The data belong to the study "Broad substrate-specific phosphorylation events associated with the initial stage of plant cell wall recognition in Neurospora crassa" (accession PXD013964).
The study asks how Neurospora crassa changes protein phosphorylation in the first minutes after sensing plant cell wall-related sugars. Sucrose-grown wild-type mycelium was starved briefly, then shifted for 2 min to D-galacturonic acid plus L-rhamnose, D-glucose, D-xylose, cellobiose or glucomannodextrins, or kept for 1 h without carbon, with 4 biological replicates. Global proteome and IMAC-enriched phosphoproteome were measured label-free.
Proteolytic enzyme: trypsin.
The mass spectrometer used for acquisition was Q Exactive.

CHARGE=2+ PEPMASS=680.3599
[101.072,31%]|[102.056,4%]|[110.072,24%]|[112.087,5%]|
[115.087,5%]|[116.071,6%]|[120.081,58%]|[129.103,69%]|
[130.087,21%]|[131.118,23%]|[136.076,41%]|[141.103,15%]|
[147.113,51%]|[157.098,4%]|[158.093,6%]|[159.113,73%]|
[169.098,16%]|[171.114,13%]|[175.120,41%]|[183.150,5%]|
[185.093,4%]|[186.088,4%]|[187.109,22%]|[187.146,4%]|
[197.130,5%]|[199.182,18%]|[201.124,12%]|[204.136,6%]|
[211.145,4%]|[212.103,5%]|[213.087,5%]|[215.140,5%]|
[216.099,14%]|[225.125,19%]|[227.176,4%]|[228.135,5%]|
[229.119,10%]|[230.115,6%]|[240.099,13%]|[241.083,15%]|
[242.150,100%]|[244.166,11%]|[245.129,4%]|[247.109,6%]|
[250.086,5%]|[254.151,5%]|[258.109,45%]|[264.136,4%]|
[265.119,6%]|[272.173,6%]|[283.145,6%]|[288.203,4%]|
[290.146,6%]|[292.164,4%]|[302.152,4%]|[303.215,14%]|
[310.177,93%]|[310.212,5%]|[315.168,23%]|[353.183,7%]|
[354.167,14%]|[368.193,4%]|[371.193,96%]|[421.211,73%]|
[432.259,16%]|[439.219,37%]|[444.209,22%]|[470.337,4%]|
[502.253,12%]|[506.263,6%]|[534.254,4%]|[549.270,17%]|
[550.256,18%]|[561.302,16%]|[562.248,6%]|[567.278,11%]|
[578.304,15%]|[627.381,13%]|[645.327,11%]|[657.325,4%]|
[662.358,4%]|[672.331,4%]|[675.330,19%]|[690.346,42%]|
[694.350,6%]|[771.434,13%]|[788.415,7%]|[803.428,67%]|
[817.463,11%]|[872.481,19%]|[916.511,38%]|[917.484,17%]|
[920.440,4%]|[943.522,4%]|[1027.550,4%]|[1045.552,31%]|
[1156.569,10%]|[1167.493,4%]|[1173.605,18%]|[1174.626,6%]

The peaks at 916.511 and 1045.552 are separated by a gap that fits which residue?
Taking the difference yields 129.041, in agreement with glutamate (E), residue mass 129.043.

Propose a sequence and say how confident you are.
{"SVQEIIEEERK": "99%"}

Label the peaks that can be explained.
147.113 -> y1+, 303.215 -> y2+, 432.259 -> y3+, 561.302 -> y4+, 690.346 -> y5+, 803.428 -> y6+, 916.511 -> y7+, 1045.552 -> y8+, 1173.605 -> y9+, 187.109 -> b2+, 315.168 -> b3+, 444.209 -> b4+, 129.103 -> y1-H2O+, 130.087 -> y1-NH3+, 672.331 -> y5-H2O+, 1027.550 -> y8-H2O+, 578.304 -> y9-H2O++, 169.098 -> b2-H2O+, 159.113 -> a2+, 353.183 -> int QEI-H2O, 371.193 -> int QEI, 101.072 -> imm Q, 102.056 -> imm E, 112.087 -> imm R-NH3